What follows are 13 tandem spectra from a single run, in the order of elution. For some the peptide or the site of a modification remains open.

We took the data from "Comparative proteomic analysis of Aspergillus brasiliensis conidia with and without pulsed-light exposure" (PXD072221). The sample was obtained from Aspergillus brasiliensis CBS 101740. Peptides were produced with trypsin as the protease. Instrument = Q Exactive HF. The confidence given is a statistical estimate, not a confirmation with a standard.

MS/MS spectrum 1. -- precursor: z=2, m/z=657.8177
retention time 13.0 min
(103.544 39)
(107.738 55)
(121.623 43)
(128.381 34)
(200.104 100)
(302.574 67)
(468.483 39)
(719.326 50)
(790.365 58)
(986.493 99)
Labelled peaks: 719.326 y7, 790.365 y8, 986.493 y10, 200.104 b2
Candidate: AQEPVAASAGEER, high, 90%

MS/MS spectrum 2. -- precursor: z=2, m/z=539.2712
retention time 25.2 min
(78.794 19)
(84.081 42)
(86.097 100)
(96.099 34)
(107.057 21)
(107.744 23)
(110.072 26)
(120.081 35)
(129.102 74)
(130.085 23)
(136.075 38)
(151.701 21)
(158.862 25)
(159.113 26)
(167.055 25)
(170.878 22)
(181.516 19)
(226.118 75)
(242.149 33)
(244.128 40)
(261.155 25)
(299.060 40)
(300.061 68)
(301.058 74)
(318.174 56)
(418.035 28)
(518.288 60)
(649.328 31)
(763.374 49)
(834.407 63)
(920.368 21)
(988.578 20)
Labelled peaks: 261.155 y3, 318.174 y4, 518.288 y6, 649.328 y7, 763.374 y8, 834.407 y9, 244.128 b3, 129.102 y1-H2O, 130.085 y1-NH3, 226.118 b3-H2O, 84.081 imm. K-NH3, 86.097 imm. L/I
Candidate: GSVANMSLGGGK, very high, 99%

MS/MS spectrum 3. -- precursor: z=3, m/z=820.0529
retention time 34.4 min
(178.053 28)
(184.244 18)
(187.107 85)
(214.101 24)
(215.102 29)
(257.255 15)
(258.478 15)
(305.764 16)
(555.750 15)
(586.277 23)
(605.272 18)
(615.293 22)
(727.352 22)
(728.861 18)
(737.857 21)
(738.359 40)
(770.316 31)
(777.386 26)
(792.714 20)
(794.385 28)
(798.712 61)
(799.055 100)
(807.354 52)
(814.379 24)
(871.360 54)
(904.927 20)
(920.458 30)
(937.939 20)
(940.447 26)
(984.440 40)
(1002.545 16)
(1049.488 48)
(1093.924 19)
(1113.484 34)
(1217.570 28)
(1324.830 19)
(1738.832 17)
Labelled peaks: 770.316 y7, 871.360 y8, 984.440 y9, 1113.484 y10, 215.102 b2, 586.277 b6, 1217.570 b13, 737.857 b15^2, 794.385 b16^2, 605.272 y6-CH4SO, 1049.488 y10-CH4SO, 728.861 b15-H2O^2, 187.107 a2, 798.712 parent-CH4SO^3, 814.379 parent-NH3^3
Candidate: DVGDKAGSVTDTAKEITTGGM[Oxidation]NM[Oxidation]K, high, 90%

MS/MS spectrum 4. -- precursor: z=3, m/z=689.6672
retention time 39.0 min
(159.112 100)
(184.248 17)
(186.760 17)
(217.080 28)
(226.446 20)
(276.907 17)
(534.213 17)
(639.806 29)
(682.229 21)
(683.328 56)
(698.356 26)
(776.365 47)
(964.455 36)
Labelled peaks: 698.356 y6, 964.455 y8, 639.806 y12^2, 683.328 y13^2, 776.365 y14^2, 159.112 a2, 217.080 SE internal
Candidate: SVSELWSGTGVHEHADSLR, high, 90%

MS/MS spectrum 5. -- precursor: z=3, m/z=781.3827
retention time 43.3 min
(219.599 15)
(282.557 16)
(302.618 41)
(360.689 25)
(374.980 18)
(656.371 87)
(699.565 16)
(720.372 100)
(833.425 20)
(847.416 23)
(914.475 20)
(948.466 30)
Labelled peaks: 720.372 y6, 360.689 y6^2, 948.466 y8, 847.416 b9, 656.371 y6-CH4SO
Candidate: YKPSASAAAGPTYEDIPLTSM[Oxidation]R, low, 60%

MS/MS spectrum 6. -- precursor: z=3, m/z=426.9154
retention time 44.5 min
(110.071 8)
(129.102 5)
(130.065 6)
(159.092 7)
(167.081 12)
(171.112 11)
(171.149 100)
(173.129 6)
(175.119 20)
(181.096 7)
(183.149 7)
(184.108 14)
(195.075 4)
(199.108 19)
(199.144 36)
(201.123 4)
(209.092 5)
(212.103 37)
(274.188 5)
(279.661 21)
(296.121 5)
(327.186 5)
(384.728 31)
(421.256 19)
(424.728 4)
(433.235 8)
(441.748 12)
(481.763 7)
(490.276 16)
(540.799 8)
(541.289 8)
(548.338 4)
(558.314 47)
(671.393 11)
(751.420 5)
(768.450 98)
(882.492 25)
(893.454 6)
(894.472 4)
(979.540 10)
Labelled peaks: 175.119 y1, 274.188 y2, 421.256 y3, 558.314 y4, 279.661 y4^2, 671.393 y5, 768.450 y6, 384.728 y6^2, 882.492 y7, 441.748 y7^2, 979.540 y8, 490.276 y8^2, 327.186 y8^3, 540.799 y9^2, 199.144 b2, 541.289 y4-NH3, 751.420 y6-NH3, 433.235 y7-NH3^2, 481.763 y8-NH3^2, 171.149 a2, 171.112 TP-CO internal, 173.129 VT-CO internal, 181.096 TP-H2O internal, 184.108 PN-CO internal, 199.108 TP internal, 201.123 VT internal, 212.103 PN internal, 110.071 imm. H
Candidate: VVTPNPLHFVR, very high, 99%

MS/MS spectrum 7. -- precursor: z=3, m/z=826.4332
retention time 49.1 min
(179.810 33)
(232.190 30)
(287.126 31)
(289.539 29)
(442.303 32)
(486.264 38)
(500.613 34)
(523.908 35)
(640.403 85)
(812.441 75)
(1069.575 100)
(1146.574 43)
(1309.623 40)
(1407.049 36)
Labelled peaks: 442.303 y4, 640.403 y6, 812.441 y8, 1069.575 y11, 1146.574 b10, 1309.623 b11
Candidate: KLDKDGNEVFYVGTVGDPTPVVK, high, 90%

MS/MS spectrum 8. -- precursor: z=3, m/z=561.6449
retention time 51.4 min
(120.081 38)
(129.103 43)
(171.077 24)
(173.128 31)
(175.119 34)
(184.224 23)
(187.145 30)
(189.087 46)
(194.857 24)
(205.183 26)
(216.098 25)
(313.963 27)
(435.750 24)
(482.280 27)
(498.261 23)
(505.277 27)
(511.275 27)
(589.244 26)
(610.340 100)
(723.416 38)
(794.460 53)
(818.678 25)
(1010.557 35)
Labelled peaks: 175.119 y1, 482.280 y4, 610.340 y6, 723.416 y7, 794.460 y8, 505.277 y10^2, 189.087 b2, 171.077 b2-H2O, 216.098 SQ internal
Candidate: STTTLGLSQALGAHLGR, high, 90%

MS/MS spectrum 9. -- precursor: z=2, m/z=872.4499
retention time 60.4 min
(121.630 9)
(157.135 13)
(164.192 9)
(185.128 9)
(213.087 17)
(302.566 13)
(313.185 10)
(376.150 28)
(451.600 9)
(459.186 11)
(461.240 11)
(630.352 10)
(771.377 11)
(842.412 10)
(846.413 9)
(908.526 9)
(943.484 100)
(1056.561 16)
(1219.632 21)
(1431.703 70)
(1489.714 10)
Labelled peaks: 630.352 y5, 943.484 y8, 1056.561 y9, 1219.632 y10, 1431.703 y12, 185.128 b2, 313.185 b3, 771.377 y13-H2O^2, 157.135 a2, 213.087 PD internal, 376.150 PDY internal
Candidate: IAQPDYLPTDQDVLR, high, 90%

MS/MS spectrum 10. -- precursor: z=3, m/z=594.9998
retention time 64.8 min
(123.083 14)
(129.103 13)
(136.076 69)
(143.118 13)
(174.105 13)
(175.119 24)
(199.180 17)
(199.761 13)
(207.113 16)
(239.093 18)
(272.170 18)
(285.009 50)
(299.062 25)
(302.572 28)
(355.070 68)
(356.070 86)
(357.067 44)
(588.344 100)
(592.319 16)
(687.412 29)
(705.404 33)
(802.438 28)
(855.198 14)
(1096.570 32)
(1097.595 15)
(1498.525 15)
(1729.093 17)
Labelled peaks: 175.119 y1, 588.344 y6, 687.412 y7, 802.438 y8, 592.319 b6, 705.404 b7, 1096.570 b10, 143.118 a2, 136.076 imm. Y
Candidate: GLQVHGLIYDVGSGVLR, high, 90%

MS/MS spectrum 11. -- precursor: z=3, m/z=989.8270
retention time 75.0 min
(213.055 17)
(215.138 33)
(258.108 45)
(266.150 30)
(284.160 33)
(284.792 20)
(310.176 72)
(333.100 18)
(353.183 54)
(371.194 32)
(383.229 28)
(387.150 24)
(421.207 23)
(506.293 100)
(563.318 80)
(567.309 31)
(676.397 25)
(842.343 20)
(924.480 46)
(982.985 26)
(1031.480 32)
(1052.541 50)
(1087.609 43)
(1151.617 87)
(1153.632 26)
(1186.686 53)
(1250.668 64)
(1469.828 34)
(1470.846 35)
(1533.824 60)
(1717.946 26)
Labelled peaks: 310.176 y2, 506.293 y4, 563.318 y5, 676.397 y6, 924.480 y8, 1052.541 y9, 1151.617 y10, 1250.668 y11, 1533.824 y14, 1717.946 y16, 371.194 b3, 1087.609 y10-CH4SO, 567.309 y10-H2O^2, 1186.686 y11-CH4SO, 1469.828 y14-CH4SO, 353.183 b3-H2O, 1031.480 b9-H2O, 215.138 a2, 258.108 QE internal, 266.150 PSV-H2O internal, 284.160 PSV internal, 383.229 PSVV internal, 387.150 QEE internal, 421.207 SSFV internal
Candidate: ELQEESSFVSNPSPSVVVQTM[Oxidation]LGPVYK, high, 90%

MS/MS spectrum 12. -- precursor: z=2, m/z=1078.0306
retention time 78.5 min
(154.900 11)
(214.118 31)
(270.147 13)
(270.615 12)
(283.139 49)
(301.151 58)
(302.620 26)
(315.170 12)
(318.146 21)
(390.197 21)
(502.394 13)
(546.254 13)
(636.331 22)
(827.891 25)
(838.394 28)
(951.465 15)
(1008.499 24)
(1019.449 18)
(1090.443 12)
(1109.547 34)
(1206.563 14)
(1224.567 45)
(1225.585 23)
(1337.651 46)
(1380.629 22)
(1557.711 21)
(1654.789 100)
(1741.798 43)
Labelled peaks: 390.197 y3, 636.331 y5, 838.394 y7, 951.465 y8, 1008.499 y9, 1109.547 y10, 1224.567 y11, 1337.651 y12, 1654.789 y15, 827.891 y15^2, 1741.798 y16, 214.118 b2, 301.151 b3, 1206.563 y11-H2O, 283.139 b3-H2O, 318.146 PGY internal, 546.254 PGYID internal
Candidate: VNSISPGYIDTGLSDFVDQK, very high, 99%

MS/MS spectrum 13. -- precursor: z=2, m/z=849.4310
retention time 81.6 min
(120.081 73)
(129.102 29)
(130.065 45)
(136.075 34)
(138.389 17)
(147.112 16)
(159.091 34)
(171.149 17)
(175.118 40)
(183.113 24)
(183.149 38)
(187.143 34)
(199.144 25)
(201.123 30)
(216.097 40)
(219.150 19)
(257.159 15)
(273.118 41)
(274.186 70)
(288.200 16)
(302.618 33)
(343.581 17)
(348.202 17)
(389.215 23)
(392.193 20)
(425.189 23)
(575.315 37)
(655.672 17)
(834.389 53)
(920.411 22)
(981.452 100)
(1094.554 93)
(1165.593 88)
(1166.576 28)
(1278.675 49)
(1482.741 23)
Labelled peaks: 175.118 y1, 288.200 y2, 575.315 y5, 834.389 y8, 981.452 y9, 1094.554 y10, 1165.593 y11, 1278.675 y12, 1482.741 y14, 216.097 b2, 273.118 b3, 389.215 GFLA internal, 120.081 imm. F
Candidate: SQGFLALFSGDTGEIR, very high, 99%